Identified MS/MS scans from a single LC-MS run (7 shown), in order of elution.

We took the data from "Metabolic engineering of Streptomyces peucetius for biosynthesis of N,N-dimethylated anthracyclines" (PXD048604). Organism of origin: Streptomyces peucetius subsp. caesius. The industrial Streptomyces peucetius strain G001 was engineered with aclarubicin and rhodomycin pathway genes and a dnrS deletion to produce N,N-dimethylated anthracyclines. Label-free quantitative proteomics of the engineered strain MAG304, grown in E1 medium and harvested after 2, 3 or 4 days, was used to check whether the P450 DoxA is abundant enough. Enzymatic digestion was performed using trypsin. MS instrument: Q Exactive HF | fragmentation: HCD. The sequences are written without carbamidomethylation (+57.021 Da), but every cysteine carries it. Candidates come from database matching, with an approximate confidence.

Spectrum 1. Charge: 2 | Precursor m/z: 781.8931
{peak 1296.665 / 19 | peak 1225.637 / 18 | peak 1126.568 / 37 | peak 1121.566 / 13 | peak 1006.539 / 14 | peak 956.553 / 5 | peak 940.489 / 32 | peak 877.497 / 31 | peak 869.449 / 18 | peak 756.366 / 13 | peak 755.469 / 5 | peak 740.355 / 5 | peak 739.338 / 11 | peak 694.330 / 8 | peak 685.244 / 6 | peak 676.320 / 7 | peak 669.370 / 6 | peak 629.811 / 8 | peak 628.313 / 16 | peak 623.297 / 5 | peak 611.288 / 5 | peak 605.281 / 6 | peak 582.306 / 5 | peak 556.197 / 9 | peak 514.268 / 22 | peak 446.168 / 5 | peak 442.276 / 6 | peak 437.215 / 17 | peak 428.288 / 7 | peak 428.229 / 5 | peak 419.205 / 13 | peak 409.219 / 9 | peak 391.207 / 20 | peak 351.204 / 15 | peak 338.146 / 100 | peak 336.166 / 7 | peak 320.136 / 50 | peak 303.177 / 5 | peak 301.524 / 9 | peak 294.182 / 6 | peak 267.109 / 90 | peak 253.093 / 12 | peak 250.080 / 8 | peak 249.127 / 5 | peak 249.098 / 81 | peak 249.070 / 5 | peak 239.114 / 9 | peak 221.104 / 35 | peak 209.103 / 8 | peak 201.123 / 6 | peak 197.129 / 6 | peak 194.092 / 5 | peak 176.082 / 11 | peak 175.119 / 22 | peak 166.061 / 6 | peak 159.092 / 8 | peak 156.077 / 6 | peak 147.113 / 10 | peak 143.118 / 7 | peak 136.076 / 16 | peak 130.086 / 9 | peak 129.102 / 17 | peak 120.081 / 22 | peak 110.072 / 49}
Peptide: EHAVWALQNYGFK, probability 99%
Protein match: 3-isopropylmalate dehydratase small subunit (leuD, A0ABY6IFC1)
Taxon: Streptomyces peucetius
Peak labels:
{peak 1296.665 / 19 [y11] | peak 1225.637 / 18 [y10] | peak 1126.568 / 37 [y9] | peak 1121.566 / 13 [?] | peak 1006.539 / 14 [?] | peak 956.553 / 5 [?] | peak 940.489 / 32 [y8] | peak 877.497 / 31 [?] | peak 869.449 / 18 [y7] | peak 756.366 / 13 [y6] | peak 755.469 / 5 [?] | peak 740.355 / 5 [?] | peak 739.338 / 11 [y6-NH3] | peak 694.330 / 8 [b6] | peak 685.244 / 6 [?] | peak 676.320 / 7 [b6-H2O] | peak 669.370 / 6 [?] | peak 629.811 / 8 [?] | peak 628.313 / 16 [y5] | peak 623.297 / 5 [b5] | peak 611.288 / 5 [y5-NH3] | peak 605.281 / 6 [b5-H2O] | peak 582.306 / 5 [?] | peak 556.197 / 9 [?] | peak 514.268 / 22 [y4] | peak 446.168 / 5 [?] | peak 442.276 / 6 [?] | peak 437.215 / 17 [b4] | peak 428.288 / 7 [?] | peak 428.229 / 5 [int AVWA] | peak 419.205 / 13 [b4-H2O] | peak 409.219 / 9 [a4] | peak 391.207 / 20 [?] | peak 351.204 / 15 [y3] | peak 338.146 / 100 [b3] | peak 336.166 / 7 [?] | peak 320.136 / 50 [b3-H2O] | peak 303.177 / 5 [?] | peak 301.524 / 9 [?] | peak 294.182 / 6 [y2] | peak 267.109 / 90 [b2] | peak 253.093 / 12 [?] | peak 250.080 / 8 [?] | peak 249.127 / 5 [?] | peak 249.098 / 81 [b2-H2O] | peak 249.070 / 5 [?] | peak 239.114 / 9 [a2] | peak 221.104 / 35 [?] | peak 209.103 / 8 [int HA] | peak 201.123 / 6 [?] | peak 197.129 / 6 [?] | peak 194.092 / 5 [?] | peak 176.082 / 11 [?] | peak 175.119 / 22 [?] | peak 166.061 / 6 [?] | peak 159.092 / 8 [immonium W] | peak 156.077 / 6 [?] | peak 147.113 / 10 [y1] | peak 143.118 / 7 [?] | peak 136.076 / 16 [immonium Y] | peak 130.086 / 9 [y1-NH3] | peak 129.102 / 17 [y1-H2O] | peak 120.081 / 22 [immonium F] | peak 110.072 / 49 [immonium H]}

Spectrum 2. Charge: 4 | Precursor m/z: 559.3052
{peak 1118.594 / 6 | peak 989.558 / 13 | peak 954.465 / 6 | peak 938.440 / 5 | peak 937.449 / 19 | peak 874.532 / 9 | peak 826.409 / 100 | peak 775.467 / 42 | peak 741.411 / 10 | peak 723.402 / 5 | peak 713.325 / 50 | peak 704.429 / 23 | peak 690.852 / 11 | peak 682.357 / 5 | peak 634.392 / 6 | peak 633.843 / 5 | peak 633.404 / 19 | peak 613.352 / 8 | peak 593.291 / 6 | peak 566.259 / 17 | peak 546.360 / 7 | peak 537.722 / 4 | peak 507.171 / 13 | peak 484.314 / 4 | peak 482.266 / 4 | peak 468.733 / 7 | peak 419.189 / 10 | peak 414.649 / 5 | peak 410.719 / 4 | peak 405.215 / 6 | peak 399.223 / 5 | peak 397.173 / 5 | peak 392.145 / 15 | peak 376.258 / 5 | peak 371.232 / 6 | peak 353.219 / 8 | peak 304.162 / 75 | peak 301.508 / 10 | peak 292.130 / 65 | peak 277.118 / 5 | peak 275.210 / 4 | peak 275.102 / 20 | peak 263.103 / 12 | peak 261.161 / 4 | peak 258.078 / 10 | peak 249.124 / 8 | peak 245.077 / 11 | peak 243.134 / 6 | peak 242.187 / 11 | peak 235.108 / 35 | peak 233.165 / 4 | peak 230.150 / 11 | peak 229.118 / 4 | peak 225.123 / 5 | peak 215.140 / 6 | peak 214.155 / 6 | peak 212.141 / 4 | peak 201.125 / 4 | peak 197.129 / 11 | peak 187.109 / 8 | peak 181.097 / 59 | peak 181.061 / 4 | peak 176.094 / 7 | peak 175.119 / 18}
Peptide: LKELEQIDFEDVAASGLTKK, probability 99%
Protein match: Small ribosomal subunit protein uS2 (rpsB, A0ABY6ICF2)
Taxon: Streptomyces peucetius
Peak labels:
{peak 1118.594 / 6 [y11] | peak 989.558 / 13 [y10] | peak 954.465 / 6 [?] | peak 938.440 / 5 [?] | peak 937.449 / 19 [?] | peak 874.532 / 9 [y9] | peak 826.409 / 100 [?] | peak 775.467 / 42 [y8] | peak 741.411 / 10 [b6] | peak 723.402 / 5 [b6-H2O] | peak 713.325 / 50 [?] | peak 704.429 / 23 [y7] | peak 690.852 / 11 [y13(2+)] | peak 682.357 / 5 [?] | peak 634.392 / 6 [?] | peak 633.843 / 5 [?] | peak 633.404 / 19 [y6] | peak 613.352 / 8 [b5] | peak 593.291 / 6 [?] | peak 566.259 / 17 [?] | peak 546.360 / 7 [y5] | peak 537.722 / 4 [?] | peak 507.171 / 13 [int DFED] | peak 484.314 / 4 [b4] | peak 482.266 / 4 [?] | peak 468.733 / 7 [?] | peak 419.189 / 10 [?] | peak 414.649 / 5 [?] | peak 410.719 / 4 [?] | peak 405.215 / 6 [?] | peak 399.223 / 5 [?] | peak 397.173 / 5 [?] | peak 392.145 / 15 [int DFE] | peak 376.258 / 5 [y3] | peak 371.232 / 6 [b3] | peak 353.219 / 8 [b3-H2O] | peak 304.162 / 75 [?] | peak 301.508 / 10 [?] | peak 292.130 / 65 [?] | peak 277.118 / 5 [?] | peak 275.210 / 4 [y2] | peak 275.102 / 20 [?] | peak 263.103 / 12 [?] | peak 261.161 / 4 [?] | peak 258.078 / 10 [?] | peak 249.124 / 8 [?] | peak 245.077 / 11 [?] | peak 243.134 / 6 [?] | peak 242.187 / 11 [b2] | peak 235.108 / 35 [?] | peak 233.165 / 4 [?] | peak 230.150 / 11 [?] | peak 229.118 / 4 [?] | peak 225.123 / 5 [?] | peak 215.140 / 6 [?] | peak 214.155 / 6 [?] | peak 212.141 / 4 [?] | peak 201.125 / 4 [?] | peak 197.129 / 11 [?] | peak 187.109 / 8 [?] | peak 181.097 / 59 [?] | peak 181.061 / 4 [?] | peak 176.094 / 7 [?] | peak 175.119 / 18 [?]}

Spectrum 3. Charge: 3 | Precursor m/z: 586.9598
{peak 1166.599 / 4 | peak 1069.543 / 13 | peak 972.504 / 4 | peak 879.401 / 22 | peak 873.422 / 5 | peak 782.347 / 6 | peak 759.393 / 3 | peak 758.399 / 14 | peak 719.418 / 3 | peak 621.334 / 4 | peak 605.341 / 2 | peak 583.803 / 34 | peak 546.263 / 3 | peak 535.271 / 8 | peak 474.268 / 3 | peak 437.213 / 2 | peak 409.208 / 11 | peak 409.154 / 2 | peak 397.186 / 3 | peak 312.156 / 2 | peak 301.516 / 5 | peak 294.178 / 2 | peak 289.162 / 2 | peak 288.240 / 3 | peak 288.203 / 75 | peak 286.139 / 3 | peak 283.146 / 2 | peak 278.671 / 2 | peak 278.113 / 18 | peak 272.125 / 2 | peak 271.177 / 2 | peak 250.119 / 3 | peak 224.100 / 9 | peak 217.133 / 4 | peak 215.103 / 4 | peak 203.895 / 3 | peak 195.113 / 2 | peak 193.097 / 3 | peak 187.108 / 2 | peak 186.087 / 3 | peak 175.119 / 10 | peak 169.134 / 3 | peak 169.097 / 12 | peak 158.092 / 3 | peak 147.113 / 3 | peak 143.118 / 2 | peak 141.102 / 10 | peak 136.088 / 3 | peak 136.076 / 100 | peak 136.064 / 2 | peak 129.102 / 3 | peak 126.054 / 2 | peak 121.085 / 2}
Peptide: GGYFPAPPVDHFADLR, probability 99%
Protein match: Glutamine synthetase (glnA, A0ABY6I4A8)
Taxon: Streptomyces peucetius
Peak labels:
{peak 1166.599 / 4 [y10] | peak 1069.543 / 13 [y9] | peak 972.504 / 4 [?] | peak 879.401 / 22 [?] | peak 873.422 / 5 [y7] | peak 782.347 / 6 [?] | peak 759.393 / 3 [?] | peak 758.399 / 14 [y6] | peak 719.418 / 3 [?] | peak 621.334 / 4 [y5] | peak 605.341 / 2 [?] | peak 583.803 / 34 [y10(2+)] | peak 546.263 / 3 [?] | peak 535.271 / 8 [y9(2+)] | peak 474.268 / 3 [y4] | peak 437.213 / 2 [y7(2+)] | peak 409.208 / 11 [int PPVD] | peak 409.154 / 2 [?] | peak 397.186 / 3 [?] | peak 312.156 / 2 [int PVD] | peak 301.516 / 5 [?] | peak 294.178 / 2 [?] | peak 289.162 / 2 [?] | peak 288.240 / 3 [?] | peak 288.203 / 75 [y2] | peak 286.139 / 3 [?] | peak 283.146 / 2 [?] | peak 278.671 / 2 [?] | peak 278.113 / 18 [b3] | peak 272.125 / 2 [?] | peak 271.177 / 2 [y2-NH3] | peak 250.119 / 3 [a3] | peak 224.100 / 9 [?] | peak 217.133 / 4 [?] | peak 215.103 / 4 [int VD] | peak 203.895 / 3 [?] | peak 195.113 / 2 [int PP] | peak 193.097 / 3 [?] | peak 187.108 / 2 [int VD-CO] | peak 186.087 / 3 [?] | peak 175.119 / 10 [y1] | peak 169.134 / 3 [?] | peak 169.097 / 12 [int PA] | peak 158.092 / 3 [y1-NH3] | peak 147.113 / 3 [?] | peak 143.118 / 2 [?] | peak 141.102 / 10 [int PA-CO] | peak 136.088 / 3 [?] | peak 136.076 / 100 [immonium Y] | peak 136.064 / 2 [?] | peak 129.102 / 3 [?] | peak 126.054 / 2 [?] | peak 121.085 / 2 [?]}

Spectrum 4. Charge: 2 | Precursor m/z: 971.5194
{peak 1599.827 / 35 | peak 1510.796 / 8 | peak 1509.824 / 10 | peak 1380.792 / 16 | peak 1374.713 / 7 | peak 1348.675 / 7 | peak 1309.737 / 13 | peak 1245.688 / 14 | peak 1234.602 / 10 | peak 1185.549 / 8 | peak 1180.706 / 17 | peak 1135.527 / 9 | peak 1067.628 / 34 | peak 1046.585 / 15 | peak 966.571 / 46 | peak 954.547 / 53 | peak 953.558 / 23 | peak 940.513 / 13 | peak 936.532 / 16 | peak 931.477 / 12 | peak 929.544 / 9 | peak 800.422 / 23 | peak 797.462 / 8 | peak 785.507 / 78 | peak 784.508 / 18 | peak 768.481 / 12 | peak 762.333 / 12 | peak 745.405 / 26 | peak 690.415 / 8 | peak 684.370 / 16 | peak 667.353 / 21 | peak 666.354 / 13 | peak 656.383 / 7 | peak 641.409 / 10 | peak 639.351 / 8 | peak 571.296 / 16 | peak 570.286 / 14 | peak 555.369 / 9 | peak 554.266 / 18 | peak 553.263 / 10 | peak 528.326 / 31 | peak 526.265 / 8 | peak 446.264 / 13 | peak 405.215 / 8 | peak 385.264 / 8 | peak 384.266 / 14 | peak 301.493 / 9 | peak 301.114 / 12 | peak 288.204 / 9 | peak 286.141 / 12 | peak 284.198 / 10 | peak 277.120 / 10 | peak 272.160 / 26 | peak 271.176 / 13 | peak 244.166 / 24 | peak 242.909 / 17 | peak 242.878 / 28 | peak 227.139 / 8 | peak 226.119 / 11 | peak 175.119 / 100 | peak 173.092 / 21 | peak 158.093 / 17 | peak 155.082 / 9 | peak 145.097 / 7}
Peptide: TAVAPGAEAQDQLSTLLTR, probability 90%
Protein match: Aklavinone 12-hydroxylase (dnrF, A0A8B0HAA0)
Taxon: Streptomyces peucetius
Peak labels:
{peak 1599.827 / 35 [y15] | peak 1510.796 / 8 [?] | peak 1509.824 / 10 [?] | peak 1380.792 / 16 [?] | peak 1374.713 / 7 [y12] | peak 1348.675 / 7 [?] | peak 1309.737 / 13 [?] | peak 1245.688 / 14 [y11] | peak 1234.602 / 10 [b13-H2O] | peak 1185.549 / 8 [?] | peak 1180.706 / 17 [?] | peak 1135.527 / 9 [?] | peak 1067.628 / 34 [?] | peak 1046.585 / 15 [y9] | peak 966.571 / 46 [?] | peak 954.547 / 53 [?] | peak 953.558 / 23 [?] | peak 940.513 / 13 [?] | peak 936.532 / 16 [?] | peak 931.477 / 12 [?] | peak 929.544 / 9 [?] | peak 800.422 / 23 [y15(2+)] | peak 797.462 / 8 [?] | peak 785.507 / 78 [?] | peak 784.508 / 18 [?] | peak 768.481 / 12 [?] | peak 762.333 / 12 [?] | peak 745.405 / 26 [?] | peak 690.415 / 8 [y6] | peak 684.370 / 16 [?] | peak 667.353 / 21 [?] | peak 666.354 / 13 [?] | peak 656.383 / 7 [?] | peak 641.409 / 10 [?] | peak 639.351 / 8 [?] | peak 571.296 / 16 [?] | peak 570.286 / 14 [?] | peak 555.369 / 9 [?] | peak 554.266 / 18 [?] | peak 553.263 / 10 [?] | peak 528.326 / 31 [?] | peak 526.265 / 8 [?] | peak 446.264 / 13 [?] | peak 405.215 / 8 [?] | peak 385.264 / 8 [?] | peak 384.266 / 14 [?] | peak 301.493 / 9 [?] | peak 301.114 / 12 [?] | peak 288.204 / 9 [?] | peak 286.141 / 12 [?] | peak 284.198 / 10 [?] | peak 277.120 / 10 [?] | peak 272.160 / 26 [b3] | peak 271.176 / 13 [?] | peak 244.166 / 24 [a3] | peak 242.909 / 17 [?] | peak 242.878 / 28 [?] | peak 227.139 / 8 [?] | peak 226.119 / 11 [int APG] | peak 175.119 / 100 [y1] | peak 173.092 / 21 [b2] | peak 158.093 / 17 [y1-NH3] | peak 155.082 / 9 [b2-H2O] | peak 145.097 / 7 [a2]}

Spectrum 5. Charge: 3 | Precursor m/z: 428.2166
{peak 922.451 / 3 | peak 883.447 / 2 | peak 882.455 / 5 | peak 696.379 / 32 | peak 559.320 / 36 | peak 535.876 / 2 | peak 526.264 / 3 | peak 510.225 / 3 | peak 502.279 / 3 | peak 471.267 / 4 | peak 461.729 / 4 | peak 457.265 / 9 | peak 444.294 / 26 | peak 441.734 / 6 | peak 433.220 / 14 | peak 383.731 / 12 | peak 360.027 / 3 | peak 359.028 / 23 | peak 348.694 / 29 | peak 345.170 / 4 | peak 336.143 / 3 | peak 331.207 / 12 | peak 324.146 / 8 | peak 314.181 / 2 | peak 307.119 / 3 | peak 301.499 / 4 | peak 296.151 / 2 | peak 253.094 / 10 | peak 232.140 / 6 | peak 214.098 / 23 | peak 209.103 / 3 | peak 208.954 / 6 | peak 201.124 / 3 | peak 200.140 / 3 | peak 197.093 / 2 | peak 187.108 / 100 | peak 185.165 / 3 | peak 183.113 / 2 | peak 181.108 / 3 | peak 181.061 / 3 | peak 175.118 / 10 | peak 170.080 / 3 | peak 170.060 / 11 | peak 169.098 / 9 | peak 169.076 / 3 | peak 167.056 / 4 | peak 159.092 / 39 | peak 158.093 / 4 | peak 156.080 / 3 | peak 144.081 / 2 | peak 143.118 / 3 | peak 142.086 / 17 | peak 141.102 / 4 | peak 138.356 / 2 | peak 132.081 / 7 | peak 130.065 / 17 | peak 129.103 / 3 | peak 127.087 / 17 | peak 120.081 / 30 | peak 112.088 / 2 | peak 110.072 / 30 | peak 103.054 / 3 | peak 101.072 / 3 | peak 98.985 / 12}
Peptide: DVWWHDIVGR, probability 99%
Protein match: Acetyl-coenzyme A synthetase (acs, A0ABY6I953)
Taxon: Streptomyces peucetius
Peak labels:
{peak 922.451 / 3 [?] | peak 883.447 / 2 [?] | peak 882.455 / 5 [y7] | peak 696.379 / 32 [y6] | peak 559.320 / 36 [y5] | peak 535.876 / 2 [?] | peak 526.264 / 3 [y8-NH3(2+)] | peak 510.225 / 3 [int WWH] | peak 502.279 / 3 [?] | peak 471.267 / 4 [?] | peak 461.729 / 4 [?] | peak 457.265 / 9 [?] | peak 444.294 / 26 [y4] | peak 441.734 / 6 [y7(2+)] | peak 433.220 / 14 [y7-NH3(2+)] | peak 383.731 / 12 [?] | peak 360.027 / 3 [?] | peak 359.028 / 23 [?] | peak 348.694 / 29 [y6(2+)] | peak 345.170 / 4 [?] | peak 336.143 / 3 [?] | peak 331.207 / 12 [y3] | peak 324.146 / 8 [int WH] | peak 314.181 / 2 [y3-NH3] | peak 307.119 / 3 [?] | peak 301.499 / 4 [?] | peak 296.151 / 2 [int WH-CO] | peak 253.094 / 10 [int HD] | peak 232.140 / 6 [y2] | peak 214.098 / 23 [?] | peak 209.103 / 3 [?] | peak 208.954 / 6 [?] | peak 201.124 / 3 [?] | peak 200.140 / 3 [?] | peak 197.093 / 2 [b2-H2O] | peak 187.108 / 100 [a2] | peak 185.165 / 3 [?] | peak 183.113 / 2 [?] | peak 181.108 / 3 [?] | peak 181.061 / 3 [?] | peak 175.118 / 10 [y1] | peak 170.080 / 3 [?] | peak 170.060 / 11 [?] | peak 169.098 / 9 [?] | peak 169.076 / 3 [?] | peak 167.056 / 4 [?] | peak 159.092 / 39 [immonium W] | peak 158.093 / 4 [y1-NH3] | peak 156.080 / 3 [?] | peak 144.081 / 2 [?] | peak 143.118 / 3 [?] | peak 142.086 / 17 [?] | peak 141.102 / 4 [?] | peak 138.356 / 2 [?] | peak 132.081 / 7 [?] | peak 130.065 / 17 [?] | peak 129.103 / 3 [?] | peak 127.087 / 17 [?] | peak 120.081 / 30 [?] | peak 112.088 / 2 [immonium R-NH3] | peak 110.072 / 30 [immonium H] | peak 103.054 / 3 [?] | peak 101.072 / 3 [?] | peak 98.985 / 12 [?]}

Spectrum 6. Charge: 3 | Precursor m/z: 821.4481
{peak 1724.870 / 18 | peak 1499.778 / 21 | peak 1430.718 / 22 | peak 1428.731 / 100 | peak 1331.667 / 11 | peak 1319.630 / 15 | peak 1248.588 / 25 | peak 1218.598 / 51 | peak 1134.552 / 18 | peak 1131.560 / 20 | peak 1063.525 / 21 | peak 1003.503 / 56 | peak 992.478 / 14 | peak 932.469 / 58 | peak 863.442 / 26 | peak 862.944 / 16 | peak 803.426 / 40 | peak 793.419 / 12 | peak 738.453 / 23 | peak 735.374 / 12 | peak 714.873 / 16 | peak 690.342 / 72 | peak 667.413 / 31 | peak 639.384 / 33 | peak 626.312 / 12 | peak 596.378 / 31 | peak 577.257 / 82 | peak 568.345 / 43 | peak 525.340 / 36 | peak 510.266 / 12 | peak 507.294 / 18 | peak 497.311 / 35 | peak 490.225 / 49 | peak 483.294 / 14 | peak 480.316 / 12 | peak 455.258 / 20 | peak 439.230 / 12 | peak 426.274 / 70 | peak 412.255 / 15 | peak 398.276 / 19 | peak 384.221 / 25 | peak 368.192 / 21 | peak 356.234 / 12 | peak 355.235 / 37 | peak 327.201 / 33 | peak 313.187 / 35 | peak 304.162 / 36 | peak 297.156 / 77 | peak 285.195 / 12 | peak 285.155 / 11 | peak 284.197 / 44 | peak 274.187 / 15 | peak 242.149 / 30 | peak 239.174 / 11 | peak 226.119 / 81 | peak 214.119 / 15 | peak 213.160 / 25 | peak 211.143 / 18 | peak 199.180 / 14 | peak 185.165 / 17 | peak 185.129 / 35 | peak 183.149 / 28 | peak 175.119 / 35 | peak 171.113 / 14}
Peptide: ALVAAVAAAPQAPLSQAEILSGEER, probability 99%
Peak labels:
{peak 1724.870 / 18 [y16] | peak 1499.778 / 21 [y14] | peak 1430.718 / 22 [?] | peak 1428.731 / 100 [y13] | peak 1331.667 / 11 [y12] | peak 1319.630 / 15 [?] | peak 1248.588 / 25 [?] | peak 1218.598 / 51 [y11] | peak 1134.552 / 18 [?] | peak 1131.560 / 20 [y10] | peak 1063.525 / 21 [?] | peak 1003.503 / 56 [y9] | peak 992.478 / 14 [?] | peak 932.469 / 58 [y8] | peak 863.442 / 26 [y16(2+) isotope] | peak 862.944 / 16 [y16(2+)] | peak 803.426 / 40 [y7] | peak 793.419 / 12 [?] | peak 738.453 / 23 [b9] | peak 735.374 / 12 [?] | peak 714.873 / 16 [y13(2+)] | peak 690.342 / 72 [y6] | peak 667.413 / 31 [b8] | peak 639.384 / 33 [?] | peak 626.312 / 12 [int PLSQAE] | peak 596.378 / 31 [b7] | peak 577.257 / 82 [y5] | peak 568.345 / 43 [?] | peak 525.340 / 36 [b6] | peak 510.266 / 12 [?] | peak 507.294 / 18 [int PQAPL] | peak 497.311 / 35 [?] | peak 490.225 / 49 [y4] | peak 483.294 / 14 [?] | peak 480.316 / 12 [?] | peak 455.258 / 20 [?] | peak 439.230 / 12 [?] | peak 426.274 / 70 [b5] | peak 412.255 / 15 [?] | peak 398.276 / 19 [a5] | peak 384.221 / 25 [?] | peak 368.192 / 21 [int AAPQ] | peak 356.234 / 12 [?] | peak 355.235 / 37 [b4] | peak 327.201 / 33 [?] | peak 313.187 / 35 [int AAVA] | peak 304.162 / 36 [y2] | peak 297.156 / 77 [int APQ] | peak 285.195 / 12 [?] | peak 285.155 / 11 [?] | peak 284.197 / 44 [b3] | peak 274.187 / 15 [?] | peak 242.149 / 30 [int VAA] | peak 239.174 / 11 [?] | peak 226.119 / 81 [int PQ] | peak 214.119 / 15 [int AAA] | peak 213.160 / 25 [int LV] | peak 211.143 / 18 [int PL] | peak 199.180 / 14 [?] | peak 185.165 / 17 [int LV-CO] | peak 185.129 / 35 [b2] | peak 183.149 / 28 [int PL-CO] | peak 175.119 / 35 [y1] | peak 171.113 / 14 [int VA]}

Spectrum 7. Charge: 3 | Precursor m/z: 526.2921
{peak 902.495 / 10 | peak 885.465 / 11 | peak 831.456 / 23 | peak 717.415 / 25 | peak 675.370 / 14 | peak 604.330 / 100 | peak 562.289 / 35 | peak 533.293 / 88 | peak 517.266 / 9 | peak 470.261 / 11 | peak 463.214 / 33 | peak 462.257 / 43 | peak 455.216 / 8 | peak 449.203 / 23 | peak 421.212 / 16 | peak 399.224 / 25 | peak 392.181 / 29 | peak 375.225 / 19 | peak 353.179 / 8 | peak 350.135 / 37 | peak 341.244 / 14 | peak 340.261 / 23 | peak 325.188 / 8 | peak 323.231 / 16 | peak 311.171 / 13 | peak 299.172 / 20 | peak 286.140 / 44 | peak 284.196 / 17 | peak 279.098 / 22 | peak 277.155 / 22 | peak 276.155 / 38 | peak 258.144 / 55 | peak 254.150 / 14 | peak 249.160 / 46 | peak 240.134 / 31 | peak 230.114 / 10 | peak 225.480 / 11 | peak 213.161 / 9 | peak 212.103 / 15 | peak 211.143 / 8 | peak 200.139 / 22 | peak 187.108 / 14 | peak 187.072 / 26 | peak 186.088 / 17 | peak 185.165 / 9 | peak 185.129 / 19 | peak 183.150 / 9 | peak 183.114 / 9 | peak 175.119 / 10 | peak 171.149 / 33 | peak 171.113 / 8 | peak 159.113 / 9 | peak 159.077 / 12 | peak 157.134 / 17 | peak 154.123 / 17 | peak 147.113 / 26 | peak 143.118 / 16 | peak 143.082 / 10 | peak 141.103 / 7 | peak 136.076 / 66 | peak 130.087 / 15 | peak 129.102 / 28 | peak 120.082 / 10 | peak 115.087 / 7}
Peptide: IYDAVLANLAASVEK, probability 99%
Peak labels:
{peak 902.495 / 10 [y9] | peak 885.465 / 11 [y9-NH3] | peak 831.456 / 23 [y8] | peak 717.415 / 25 [y7] | peak 675.370 / 14 [b6] | peak 604.330 / 100 [y6] | peak 562.289 / 35 [b5] | peak 533.293 / 88 [y5] | peak 517.266 / 9 [?] | peak 470.261 / 11 [?] | peak 463.214 / 33 [b4] | peak 462.257 / 43 [y4] | peak 455.216 / 8 [?] | peak 449.203 / 23 [int YDAV] | peak 421.212 / 16 [?] | peak 399.224 / 25 [int DAVL] | peak 392.181 / 29 [b3] | peak 375.225 / 19 [y3] | peak 353.179 / 8 [?] | peak 350.135 / 37 [int YDA] | peak 341.244 / 14 [?] | peak 340.261 / 23 [?] | peak 325.188 / 8 [?] | peak 323.231 / 16 [?] | peak 311.171 / 13 [?] | peak 299.172 / 20 [int LAN] | peak 286.140 / 44 [int DAV] | peak 284.196 / 17 [int AVL] | peak 279.098 / 22 [int YD] | peak 277.155 / 22 [b2] | peak 276.155 / 38 [y2] | peak 258.144 / 55 [y2-H2O] | peak 254.150 / 14 [?] | peak 249.160 / 46 [a2] | peak 240.134 / 31 [?] | peak 230.114 / 10 [int AAS] | peak 225.480 / 11 [?] | peak 213.161 / 9 [int VL] | peak 212.103 / 15 [int AAS-H2O] | peak 211.143 / 8 [?] | peak 200.139 / 22 [?] | peak 187.108 / 14 [int SV] | peak 187.072 / 26 [int DA] | peak 186.088 / 17 [int AN] | peak 185.165 / 9 [int VL-CO] | peak 185.129 / 19 [int LA] | peak 183.150 / 9 [?] | peak 183.114 / 9 [?] | peak 175.119 / 10 [?] | peak 171.149 / 33 [?] | peak 171.113 / 8 [int AV] | peak 159.113 / 9 [int SV-CO] | peak 159.077 / 12 [int AS] | peak 157.134 / 17 [int LA-CO] | peak 154.123 / 17 [?] | peak 147.113 / 26 [y1] | peak 143.118 / 16 [int AV-CO] | peak 143.082 / 10 [int AA] | peak 141.103 / 7 [?] | peak 136.076 / 66 [immonium Y] | peak 130.087 / 15 [y1-NH3] | peak 129.102 / 28 [y1-H2O] | peak 120.082 / 10 [?] | peak 115.087 / 7 [int AA-CO]}